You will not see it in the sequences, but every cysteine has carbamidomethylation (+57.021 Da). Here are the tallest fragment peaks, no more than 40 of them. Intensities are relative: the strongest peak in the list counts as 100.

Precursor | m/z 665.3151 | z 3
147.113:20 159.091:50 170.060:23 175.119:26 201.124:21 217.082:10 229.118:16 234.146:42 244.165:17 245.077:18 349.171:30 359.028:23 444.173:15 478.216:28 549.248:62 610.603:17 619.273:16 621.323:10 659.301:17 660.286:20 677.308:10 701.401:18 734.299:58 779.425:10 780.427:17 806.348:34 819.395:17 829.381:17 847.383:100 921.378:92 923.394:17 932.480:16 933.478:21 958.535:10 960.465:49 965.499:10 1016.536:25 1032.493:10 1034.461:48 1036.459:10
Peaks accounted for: y1 +K (147.113), y2 +S (234.146), y3 +D (349.171), y4 +E (478.216), y5 +A (549.248), y6 +Q (677.308), y7 +E (806.348), y8 +D (921.378), y9 +L (1034.461), b5 (619.273), b6 +D (734.299), b7 +L (847.383), b8 +I (960.465), y6-NH3 (660.286), internal-DL-CO (201.124), internal-DT (217.082), internal-DL (229.118), internal-DE (245.077), internal-DEQA (444.173)
Possible identities:
  (-17.03)-QDTKYDLILDEQAEDSK: 99%
Modified residues: cyclisation to pyroglutamate on the N-terminus; Elemental formula: C85H132N20O35; Error: +3.5 ppm; Share of listed intensity explained: 64%; Bond coverage: 12 of 16; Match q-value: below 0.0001; Organism: Homo sapiens; Order taken from the database: Q1-Y5

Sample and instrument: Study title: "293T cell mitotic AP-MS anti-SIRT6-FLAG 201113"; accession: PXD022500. Species sampled: Homo sapiens. Conditions of this sample: strain: HEK293T; material: cells; treatment: paclitaxel (mitotic arrest); time: mitosis; medium: DMEM with 10% fetal bovine serum; extract: anti-FLAG immunoprecipitation, in-gel digest. The protease here was trypsin. Acquired on Q Exactive HF with HCD.